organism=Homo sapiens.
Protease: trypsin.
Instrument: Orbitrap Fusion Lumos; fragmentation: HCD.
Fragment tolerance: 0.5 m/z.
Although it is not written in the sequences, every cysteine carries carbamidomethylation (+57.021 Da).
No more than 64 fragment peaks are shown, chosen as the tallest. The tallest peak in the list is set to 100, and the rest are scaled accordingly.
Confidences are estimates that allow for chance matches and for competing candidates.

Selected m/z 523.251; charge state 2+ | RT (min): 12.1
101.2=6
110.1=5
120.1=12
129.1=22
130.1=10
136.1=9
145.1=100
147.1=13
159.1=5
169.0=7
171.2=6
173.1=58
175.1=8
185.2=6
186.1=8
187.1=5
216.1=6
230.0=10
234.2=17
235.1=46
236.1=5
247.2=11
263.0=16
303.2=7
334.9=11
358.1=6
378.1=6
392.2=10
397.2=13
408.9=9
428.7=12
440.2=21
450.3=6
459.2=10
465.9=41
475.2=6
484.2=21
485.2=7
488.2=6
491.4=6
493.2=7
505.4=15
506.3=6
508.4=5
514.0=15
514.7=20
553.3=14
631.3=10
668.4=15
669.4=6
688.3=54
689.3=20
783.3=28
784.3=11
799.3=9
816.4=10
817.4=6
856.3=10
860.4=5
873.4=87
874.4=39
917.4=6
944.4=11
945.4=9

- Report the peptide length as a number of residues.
  10 residues in total.

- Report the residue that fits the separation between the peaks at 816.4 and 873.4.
  The residue mass of glycine (G) is 57.0, which matches the gap of 57.0.

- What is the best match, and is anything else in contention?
  TAGQGFSYSK (0.99)

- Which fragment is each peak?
  120.1: immonium F
129.1: y1-H2O
136.1: immonium Y
145.1: a2
147.1: y1
173.1: b2
216.1: y2-H2O
230.0: b3
234.2: y2
358.1: b4
397.2: y3
408.9: y7++
484.2: y4
485.2: y4 13C
514.0: prec-H2O++
631.3: y5 or b7-H2O
688.3: y6
689.3: y6 13C
816.4: y7
817.4: y7 13C
873.4: y8
874.4: y8 13C
944.4: y9

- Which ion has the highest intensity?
  Ion: a2. m/z: 145.1. Corresponds to the first 2 residues (TA), charge 1+, minus CO.

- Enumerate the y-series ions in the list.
  y1, y2, y3, y4, y6, y7, y8 and y9.

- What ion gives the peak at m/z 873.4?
  What appears at m/z 873.4 is y8, namely the last 8 residues (GQGFSYSK), charge 1+.

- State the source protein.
  Myozenin-1 (MYOZ1, Q9NP98), residues 100 to 109.